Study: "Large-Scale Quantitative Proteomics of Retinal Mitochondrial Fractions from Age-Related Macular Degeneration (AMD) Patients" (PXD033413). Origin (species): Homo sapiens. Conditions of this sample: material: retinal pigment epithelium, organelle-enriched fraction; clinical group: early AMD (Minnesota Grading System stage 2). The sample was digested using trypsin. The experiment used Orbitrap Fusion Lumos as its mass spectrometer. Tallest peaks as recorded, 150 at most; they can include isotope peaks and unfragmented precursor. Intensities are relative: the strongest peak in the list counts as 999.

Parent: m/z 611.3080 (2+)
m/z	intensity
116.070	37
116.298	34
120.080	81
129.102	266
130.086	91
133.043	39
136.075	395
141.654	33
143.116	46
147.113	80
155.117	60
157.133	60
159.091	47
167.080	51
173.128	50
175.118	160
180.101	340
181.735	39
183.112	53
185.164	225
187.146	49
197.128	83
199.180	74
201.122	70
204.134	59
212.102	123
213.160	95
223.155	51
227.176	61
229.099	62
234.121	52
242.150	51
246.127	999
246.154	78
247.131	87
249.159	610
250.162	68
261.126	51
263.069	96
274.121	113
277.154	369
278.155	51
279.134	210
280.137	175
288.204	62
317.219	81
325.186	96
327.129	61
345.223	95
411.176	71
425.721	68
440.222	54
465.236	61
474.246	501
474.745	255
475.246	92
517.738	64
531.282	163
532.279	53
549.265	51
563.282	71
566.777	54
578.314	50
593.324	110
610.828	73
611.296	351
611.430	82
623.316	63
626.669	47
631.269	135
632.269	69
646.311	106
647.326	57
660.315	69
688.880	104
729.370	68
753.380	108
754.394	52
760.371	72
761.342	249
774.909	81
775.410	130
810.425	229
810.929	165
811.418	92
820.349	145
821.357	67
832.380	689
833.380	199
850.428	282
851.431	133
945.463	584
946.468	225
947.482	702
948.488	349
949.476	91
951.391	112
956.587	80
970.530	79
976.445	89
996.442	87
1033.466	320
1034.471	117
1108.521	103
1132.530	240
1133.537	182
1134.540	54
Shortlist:
1. LYIADDNEIR | confident, 99%
PTMs: none
Calculated monoisotopic mass: 1220.6037 Da
Backbone bonds with an ion: 8 of 9
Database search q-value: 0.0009
Observed mass: 1220.601 Da
Cleavage: one end was not made by the enzyme
Stretches of unproven order: N7-E8
Peaks accounted for: Y immonium (136.08) | y1 (175.12) | a2 (249.16) | a2 iso1 (250.16) | b2 (277.15) | b2 iso1 (278.16) | y2 (288.20) | y4 (531.28) | y5 (646.31) | y6 (761.34) | y7 (832.38) | y7 iso1 (833.38) | y8 (945.46) | y8 iso1 (946.47) | y9 (1108.52)